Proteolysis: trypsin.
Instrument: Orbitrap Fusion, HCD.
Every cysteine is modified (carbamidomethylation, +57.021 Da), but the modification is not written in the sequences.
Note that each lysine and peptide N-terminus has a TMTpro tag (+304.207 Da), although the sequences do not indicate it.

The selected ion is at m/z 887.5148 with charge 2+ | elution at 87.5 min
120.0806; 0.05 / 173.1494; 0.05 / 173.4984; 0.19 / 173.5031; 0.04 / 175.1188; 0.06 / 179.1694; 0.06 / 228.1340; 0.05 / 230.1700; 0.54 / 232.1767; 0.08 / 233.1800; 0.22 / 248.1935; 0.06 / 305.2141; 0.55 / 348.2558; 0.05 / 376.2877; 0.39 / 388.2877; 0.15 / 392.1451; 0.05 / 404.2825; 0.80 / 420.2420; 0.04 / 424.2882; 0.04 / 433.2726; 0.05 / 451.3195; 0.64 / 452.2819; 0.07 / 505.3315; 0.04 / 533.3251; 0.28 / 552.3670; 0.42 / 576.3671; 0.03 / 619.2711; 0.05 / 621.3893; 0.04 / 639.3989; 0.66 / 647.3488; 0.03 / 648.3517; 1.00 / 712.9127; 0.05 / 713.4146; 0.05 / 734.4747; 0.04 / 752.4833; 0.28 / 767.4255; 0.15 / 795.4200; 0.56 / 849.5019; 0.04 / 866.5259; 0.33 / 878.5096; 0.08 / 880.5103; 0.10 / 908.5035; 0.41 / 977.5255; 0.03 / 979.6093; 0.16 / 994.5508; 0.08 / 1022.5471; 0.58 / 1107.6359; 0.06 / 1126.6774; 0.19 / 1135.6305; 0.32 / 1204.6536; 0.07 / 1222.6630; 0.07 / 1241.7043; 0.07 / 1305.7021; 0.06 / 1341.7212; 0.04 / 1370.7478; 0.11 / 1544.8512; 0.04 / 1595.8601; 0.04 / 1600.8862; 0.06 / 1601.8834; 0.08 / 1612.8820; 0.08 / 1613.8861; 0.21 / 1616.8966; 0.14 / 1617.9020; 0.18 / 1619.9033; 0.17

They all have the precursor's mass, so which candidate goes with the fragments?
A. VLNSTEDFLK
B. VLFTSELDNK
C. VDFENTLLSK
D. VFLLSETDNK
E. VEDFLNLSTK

Candidate E. For the b and y ions, the match counts are 3 for A, 3 for B, 5 for C, 3 for D and 17 for E.

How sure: very strong
Fragment ions: 648.35 [b3], 404.28 [b1], 639.40 [y3], 451.32 [y1], 1022.55 [b6], 795.42 [b4], 305.21 [tag ion], 552.37 [y2], 908.50 [b5], 376.29 [a1], 866.53 [y5], 1135.63 [b7], 533.33 [b2], 752.48 [y4], 1126.68 [y7], 979.61 [y6], 767.43 [a4], 1370.75 [y9], 880.51 [a5], 994.55 [a6], 878.51 [precursor-H2O++], 1222.66 [b8], 1204.65 [b8-H2O], 1241.70 [y8], 1305.70 [b9-H2O], 1107.64 [a7], 120.08 [imm F], 228.13 [internal LN], 392.15 [internal EDF], 621.39 [y3-H2O], 849.50 [y5-NH3], 734.47 [y4-H2O], 505.33 [a2]